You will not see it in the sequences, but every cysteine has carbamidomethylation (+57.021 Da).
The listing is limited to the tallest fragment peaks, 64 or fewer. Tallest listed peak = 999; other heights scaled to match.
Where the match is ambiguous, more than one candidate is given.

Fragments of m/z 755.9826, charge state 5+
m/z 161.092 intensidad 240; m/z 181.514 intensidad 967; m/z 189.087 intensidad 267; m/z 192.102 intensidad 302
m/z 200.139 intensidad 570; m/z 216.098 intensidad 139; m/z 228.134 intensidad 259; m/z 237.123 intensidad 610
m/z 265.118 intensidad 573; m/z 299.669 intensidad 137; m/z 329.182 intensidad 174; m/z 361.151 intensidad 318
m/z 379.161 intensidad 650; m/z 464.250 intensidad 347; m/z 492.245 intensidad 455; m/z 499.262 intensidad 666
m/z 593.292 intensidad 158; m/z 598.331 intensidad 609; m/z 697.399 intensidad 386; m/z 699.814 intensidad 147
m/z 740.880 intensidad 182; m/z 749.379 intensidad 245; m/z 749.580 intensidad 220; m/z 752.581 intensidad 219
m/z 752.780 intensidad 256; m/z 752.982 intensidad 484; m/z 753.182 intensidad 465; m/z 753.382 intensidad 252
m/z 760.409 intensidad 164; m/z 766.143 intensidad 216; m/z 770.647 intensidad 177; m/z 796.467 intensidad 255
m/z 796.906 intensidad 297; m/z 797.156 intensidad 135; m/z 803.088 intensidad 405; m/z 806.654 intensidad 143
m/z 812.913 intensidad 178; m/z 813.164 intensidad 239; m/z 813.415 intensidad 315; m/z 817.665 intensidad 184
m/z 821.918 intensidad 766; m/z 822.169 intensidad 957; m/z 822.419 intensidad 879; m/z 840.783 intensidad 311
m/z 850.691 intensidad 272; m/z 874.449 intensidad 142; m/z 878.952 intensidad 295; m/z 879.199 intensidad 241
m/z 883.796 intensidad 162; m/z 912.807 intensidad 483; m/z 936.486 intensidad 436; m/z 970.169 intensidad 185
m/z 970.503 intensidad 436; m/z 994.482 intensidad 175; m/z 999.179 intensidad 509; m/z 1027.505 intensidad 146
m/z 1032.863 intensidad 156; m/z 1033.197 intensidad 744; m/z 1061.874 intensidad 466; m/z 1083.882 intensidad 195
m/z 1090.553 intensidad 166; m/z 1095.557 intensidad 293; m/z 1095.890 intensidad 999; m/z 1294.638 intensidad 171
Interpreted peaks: 499.262 -> y5 | 598.331 -> y6 +V | 299.669 -> y6++ | 697.399 -> y7 +V | 796.467 -> y8 +V | 803.088 -> y23+++ | 840.783 -> y24+++ +L | 883.796 -> y25+++ +E | 912.807 -> y26+++ +S | 936.486 -> y27+++ +A | 970.169 -> y28+++ +T | 999.179 -> y29+++ +S | 1032.863 -> y30+++ +T | 1061.874 -> y31+++ +S | 1095.557 -> y32+++ +T | 265.118 -> b2 +YT | 379.161 -> b3 +N | 492.245 -> b4 +I | 593.292 -> b5 +T | 361.151 -> b3-H2O | 237.123 -> a2 | 464.250 -> a4 | 752.581 -> precursor-NH3^5 | 329.182 -> internal TNI | 752.780 -> precursor-NH3^5 isotope | 752.982 -> precursor-NH3^5 2nd isotope | 753.182 -> precursor-NH3^5 3rd isotope | 970.503 -> y28+++ isotope | 1095.890 -> y32+++ isotope
ID: YTNITSTSTASELEVGGSGLRRDPINEMVVVGTHGK (high, 90%)
Elemental formula: C159H263N47O57S; Precursor error: -2.1 ppm; Bonds covered: 16 of 35; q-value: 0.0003; Residues whose order the peaks leave open: Y1-T2, E14-M28, G32-K36

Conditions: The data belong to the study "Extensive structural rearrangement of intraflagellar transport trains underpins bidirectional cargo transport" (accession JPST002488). Organism: Chlamydomonas reinhardtii. Recorded for this sample: strain: CC-4422 (dhc1b-3, mt+); genotype: dhc1b-3 temperature-sensitive dynein-2 heavy chain mutant; material: cilia; treatment: 34 °C for 10 hours, in situ DSSO cross-linking; medium: Tris-acetate-phosphate (TAP); extract: DSSO cross-linked peptides, size exclusion chromatography fraction; fraction: SEC B2. The proteins underwent trypsin digestion. The spectra were recorded on Orbitrap Eclipse.